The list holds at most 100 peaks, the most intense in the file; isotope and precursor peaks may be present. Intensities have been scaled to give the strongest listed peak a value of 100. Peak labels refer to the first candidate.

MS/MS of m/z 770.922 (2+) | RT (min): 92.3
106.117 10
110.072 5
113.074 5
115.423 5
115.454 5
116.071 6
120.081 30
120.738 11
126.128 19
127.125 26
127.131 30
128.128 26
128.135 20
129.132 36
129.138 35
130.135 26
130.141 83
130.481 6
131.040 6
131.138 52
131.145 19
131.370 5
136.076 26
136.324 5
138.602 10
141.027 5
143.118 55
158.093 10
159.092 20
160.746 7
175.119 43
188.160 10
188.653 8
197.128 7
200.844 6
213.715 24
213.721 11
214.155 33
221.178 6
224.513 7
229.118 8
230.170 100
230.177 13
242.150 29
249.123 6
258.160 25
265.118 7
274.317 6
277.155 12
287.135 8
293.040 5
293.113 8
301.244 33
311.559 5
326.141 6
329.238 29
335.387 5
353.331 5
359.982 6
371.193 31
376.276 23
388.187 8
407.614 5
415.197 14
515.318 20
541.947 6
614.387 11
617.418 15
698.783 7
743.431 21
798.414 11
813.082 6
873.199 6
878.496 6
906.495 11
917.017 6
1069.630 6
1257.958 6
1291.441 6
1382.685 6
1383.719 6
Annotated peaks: y1 at 175.119 | y6 at 798.414 | b1 at 329.238 | b2 at 515.318 | b3 at 614.387 | b4 at 743.431 | b5 at 906.495 | y1-NH3 at 158.093 | y2-NH3 at 287.135 | a1 at 301.244 | a5 at 878.496 | int WVE at 415.197 | imm(F) at 120.081 | imm(Y) at 136.076 | imm(W) at 159.092 | cleaved tag at 230.170 | reporter ion at 126.128 | reporter ion at 127.125 | reporter ion at 127.131 | reporter ion at 128.128 | reporter ion at 128.135 | reporter ion at 129.132 | reporter ion at 129.138 | reporter ion at 130.135 | reporter ion at 130.141 | reporter ion at 131.138 | reporter ion at 131.145
Candidate peptides:
* [+229.1629]-VWVEYLAFER: 99%
PTMs: a TMT 6/10/11-plex tag on the N-terminus
Monoisotopic mass: 1539.8289 Da
Protein: RE67794p (Dmel\CG7246, Q9W397)
Residues: 553-562
Order not shown by the fragments: L6-E9

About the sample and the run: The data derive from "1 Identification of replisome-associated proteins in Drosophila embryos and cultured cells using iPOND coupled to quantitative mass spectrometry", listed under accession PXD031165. Sample origin: Drosophila melanogaster. The sample: material: whole embryos; time: 3-5 h after egg laying (post-MZT); extract: iPOND streptavidin pull-down of EdU-labelled nascent chromatin; multiplexed conditions: EdU pulse and thymidine chase replicates. Proteins were cut into peptides with trypsin. These are HCD spectra.